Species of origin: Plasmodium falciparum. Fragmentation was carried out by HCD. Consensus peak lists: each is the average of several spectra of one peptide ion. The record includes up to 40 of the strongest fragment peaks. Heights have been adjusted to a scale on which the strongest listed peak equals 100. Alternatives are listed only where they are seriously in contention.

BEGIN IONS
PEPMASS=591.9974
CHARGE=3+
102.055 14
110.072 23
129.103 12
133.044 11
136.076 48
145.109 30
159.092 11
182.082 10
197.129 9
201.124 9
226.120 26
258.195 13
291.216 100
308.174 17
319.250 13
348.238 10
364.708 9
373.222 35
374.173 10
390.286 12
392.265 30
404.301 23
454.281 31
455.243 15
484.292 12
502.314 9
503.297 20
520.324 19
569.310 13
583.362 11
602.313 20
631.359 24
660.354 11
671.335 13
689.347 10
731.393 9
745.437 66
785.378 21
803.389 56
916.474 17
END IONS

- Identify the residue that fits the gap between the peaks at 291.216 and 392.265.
  Difference 101.049, in line with threonine (T) (residue mass 101.048).

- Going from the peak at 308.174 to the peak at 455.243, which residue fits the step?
  Difference 147.069, in line with phenylalanine (F) (residue mass 147.068).

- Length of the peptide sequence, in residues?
  Its length is 12 residues.

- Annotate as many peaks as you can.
  291.22: y1+ | 392.27: y2+ | 520.32: y3+ | 745.44: y5+ | 373.22: y5++ | 308.17: b1+ | 455.24: b2+ | 602.31: b3+ | 689.35: b4+ | 803.39: b5+ | 916.47: b6+ | 502.31: y3-H2O+ | 503.30: y3-NH3+ | 631.36: y4-NH3+ | 364.71: y5-NH3++ | 671.34: b4-H2O+ | 785.38: b5-H2O+ | 226.12: int PQ | 136.08: immonium Y | 145.11: intact tag

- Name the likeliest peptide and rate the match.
  1) [iTRAQ4plex]-YFFSNIIPQQTK[iTRAQ4plex] | 0.99

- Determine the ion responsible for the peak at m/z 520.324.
  mz=520.324; ion=y3+; description=the last 3 residues (QTK), charge 1+

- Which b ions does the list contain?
  b1, b2, b3, b4, b5 and b6.

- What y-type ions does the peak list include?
  y1, y2, y3 and y5.